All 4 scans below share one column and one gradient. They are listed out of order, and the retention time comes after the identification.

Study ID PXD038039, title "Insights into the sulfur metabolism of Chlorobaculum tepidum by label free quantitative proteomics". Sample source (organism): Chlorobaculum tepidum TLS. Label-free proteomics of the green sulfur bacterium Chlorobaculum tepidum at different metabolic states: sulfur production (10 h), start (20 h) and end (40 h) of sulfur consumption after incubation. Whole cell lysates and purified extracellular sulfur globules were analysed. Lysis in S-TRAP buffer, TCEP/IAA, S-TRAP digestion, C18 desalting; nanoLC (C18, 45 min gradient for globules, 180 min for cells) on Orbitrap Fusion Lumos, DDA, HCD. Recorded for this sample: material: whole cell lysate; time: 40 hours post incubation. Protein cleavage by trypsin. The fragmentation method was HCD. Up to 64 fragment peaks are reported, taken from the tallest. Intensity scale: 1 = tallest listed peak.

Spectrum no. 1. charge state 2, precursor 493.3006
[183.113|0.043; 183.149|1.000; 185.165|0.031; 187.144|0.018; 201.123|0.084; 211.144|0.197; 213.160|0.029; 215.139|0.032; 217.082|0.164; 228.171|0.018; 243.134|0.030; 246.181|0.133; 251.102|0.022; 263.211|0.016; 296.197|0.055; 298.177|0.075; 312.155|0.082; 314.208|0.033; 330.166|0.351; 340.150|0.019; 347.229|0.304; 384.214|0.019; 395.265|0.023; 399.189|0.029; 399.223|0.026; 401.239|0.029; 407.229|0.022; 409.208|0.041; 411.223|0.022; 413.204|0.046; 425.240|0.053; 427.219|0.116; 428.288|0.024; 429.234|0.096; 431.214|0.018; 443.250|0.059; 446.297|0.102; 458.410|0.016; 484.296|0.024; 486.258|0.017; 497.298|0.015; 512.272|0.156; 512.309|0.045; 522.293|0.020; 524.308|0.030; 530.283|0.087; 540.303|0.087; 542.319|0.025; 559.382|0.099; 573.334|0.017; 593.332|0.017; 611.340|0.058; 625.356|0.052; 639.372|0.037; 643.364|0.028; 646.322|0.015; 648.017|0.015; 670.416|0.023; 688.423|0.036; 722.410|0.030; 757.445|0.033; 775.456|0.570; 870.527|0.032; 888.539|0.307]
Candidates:
#1 PLSELVTVK [very strong]
Fragment ions:
183.113: internal LS-H2O
183.149: a2
185.165: internal LV-CO
201.123: internal LS
211.144: b2
213.160: internal LV
215.139: y4-NH3++
217.082: internal SE
228.171: y2-H2O
243.134: internal EL
246.181: y2
296.197: internal LVT-H2O
298.177: b3
312.155: internal LSE-H2O
314.208: internal LVT
330.166: internal LSE
347.229: y3
399.223: a4
409.208: b4-H2O
427.219: b4
428.288: y4-H2O
429.234: internal SELV
443.250: internal LSEL
446.297: y4
484.296: precursor-H2O++
512.309: a5
522.293: b5-H2O
540.303: b5
559.382: y5
639.372: b6
670.416: y6-H2O
688.423: y6
722.410: b7-H2O
757.445: y7-H2O
775.456: y7
870.527: y8-H2O
888.539: y8
Recorded at 156.6 min

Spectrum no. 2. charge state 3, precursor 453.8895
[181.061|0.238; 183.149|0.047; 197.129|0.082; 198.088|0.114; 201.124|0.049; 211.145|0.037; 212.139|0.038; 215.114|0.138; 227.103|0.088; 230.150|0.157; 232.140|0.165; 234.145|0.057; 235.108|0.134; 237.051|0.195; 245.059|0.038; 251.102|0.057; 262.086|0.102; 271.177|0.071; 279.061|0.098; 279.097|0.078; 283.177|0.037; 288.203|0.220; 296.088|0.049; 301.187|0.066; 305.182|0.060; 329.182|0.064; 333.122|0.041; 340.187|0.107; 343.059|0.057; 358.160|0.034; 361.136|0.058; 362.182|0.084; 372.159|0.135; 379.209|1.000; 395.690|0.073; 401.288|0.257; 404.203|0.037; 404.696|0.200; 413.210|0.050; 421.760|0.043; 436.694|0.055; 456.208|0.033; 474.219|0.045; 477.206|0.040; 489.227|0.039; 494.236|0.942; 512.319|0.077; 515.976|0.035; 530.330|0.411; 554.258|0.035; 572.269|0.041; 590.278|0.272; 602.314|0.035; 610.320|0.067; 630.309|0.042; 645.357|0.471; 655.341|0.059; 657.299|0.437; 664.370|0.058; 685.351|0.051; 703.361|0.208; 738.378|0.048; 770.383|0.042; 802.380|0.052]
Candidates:
#1 TKASSDLYDFGR [very strong]
Fragment ions:
212.139: b2-H2O
215.114: y2-NH3
230.150: b2
232.140: y2
251.102: internal YD-CO
279.097: internal YD
283.177: b3-H2O
301.187: b3
361.136: internal ASSD
362.182: y3-NH3
379.209: y3
477.206: y4-NH3
494.236: y4
572.269: b6-H2O
590.278: b6
657.299: y5
685.351: b7-H2O
703.361: b7
770.383: y6
Recorded at 79.8 min

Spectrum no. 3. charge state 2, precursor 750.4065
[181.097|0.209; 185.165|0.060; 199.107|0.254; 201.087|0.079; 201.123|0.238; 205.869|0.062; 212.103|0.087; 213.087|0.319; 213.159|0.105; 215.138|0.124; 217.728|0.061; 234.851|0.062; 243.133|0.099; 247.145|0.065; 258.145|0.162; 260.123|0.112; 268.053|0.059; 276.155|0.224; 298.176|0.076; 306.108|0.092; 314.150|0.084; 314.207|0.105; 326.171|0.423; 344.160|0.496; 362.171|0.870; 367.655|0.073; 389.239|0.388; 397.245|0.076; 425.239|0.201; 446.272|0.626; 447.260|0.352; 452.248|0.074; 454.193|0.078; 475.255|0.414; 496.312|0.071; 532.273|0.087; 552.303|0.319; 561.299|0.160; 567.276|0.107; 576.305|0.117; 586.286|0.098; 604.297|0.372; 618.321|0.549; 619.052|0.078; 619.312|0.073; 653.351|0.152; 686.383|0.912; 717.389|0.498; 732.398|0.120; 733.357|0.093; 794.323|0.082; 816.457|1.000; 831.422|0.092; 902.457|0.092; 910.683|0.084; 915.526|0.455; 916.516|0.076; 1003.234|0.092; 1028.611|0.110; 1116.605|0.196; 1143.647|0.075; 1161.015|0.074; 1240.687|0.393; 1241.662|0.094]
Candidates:
#1 SATPDLVVVGN[Deamidated]AISR [very strong]
Fragment ions:
260.123: b3
326.171: internal PDL
425.239: internal PDLV
446.272: y4
454.193: b5-H2O
561.299: y5
567.276: b6-H2O
618.321: y6
717.389: y7
816.457: y8
915.526: y9
1028.611: y10
1143.647: y11
1240.687: y12
Recorded at 113.7 min

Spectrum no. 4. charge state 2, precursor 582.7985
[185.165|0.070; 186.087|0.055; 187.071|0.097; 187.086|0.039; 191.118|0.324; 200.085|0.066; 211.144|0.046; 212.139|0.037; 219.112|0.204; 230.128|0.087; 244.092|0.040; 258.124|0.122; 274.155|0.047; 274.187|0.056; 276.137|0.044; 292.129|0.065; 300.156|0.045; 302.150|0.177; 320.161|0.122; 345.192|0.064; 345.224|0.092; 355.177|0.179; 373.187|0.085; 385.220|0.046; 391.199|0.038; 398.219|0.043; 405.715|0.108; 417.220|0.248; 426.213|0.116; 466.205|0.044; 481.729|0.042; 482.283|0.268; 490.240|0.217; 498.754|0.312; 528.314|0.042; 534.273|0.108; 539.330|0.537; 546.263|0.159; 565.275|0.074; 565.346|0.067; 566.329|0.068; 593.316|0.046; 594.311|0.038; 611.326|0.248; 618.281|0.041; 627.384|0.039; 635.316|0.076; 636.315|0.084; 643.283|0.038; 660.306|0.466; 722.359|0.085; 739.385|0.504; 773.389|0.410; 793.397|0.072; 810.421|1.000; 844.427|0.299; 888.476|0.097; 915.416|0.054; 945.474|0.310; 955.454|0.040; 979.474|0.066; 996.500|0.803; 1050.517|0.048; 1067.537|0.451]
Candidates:
#1 PAWAQEHAVR [very strong]
Fragment ions:
230.128: internal AW-CO
258.124: internal AW
274.187: y2
345.224: y3
355.177: b3
398.219: a4
405.715: y7++
426.213: b4
466.205: internal AQEH
482.283: y4
490.240: y8-NH3++
498.754: y8++
534.273: y9++
593.316: y5-H2O
611.326: y5
722.359: y6-NH3
739.385: y6
793.397: y7-NH3
810.421: y7
979.474: y8-NH3
996.500: y8
1050.517: y9-NH3
1067.537: y9
Recorded at 64.7 min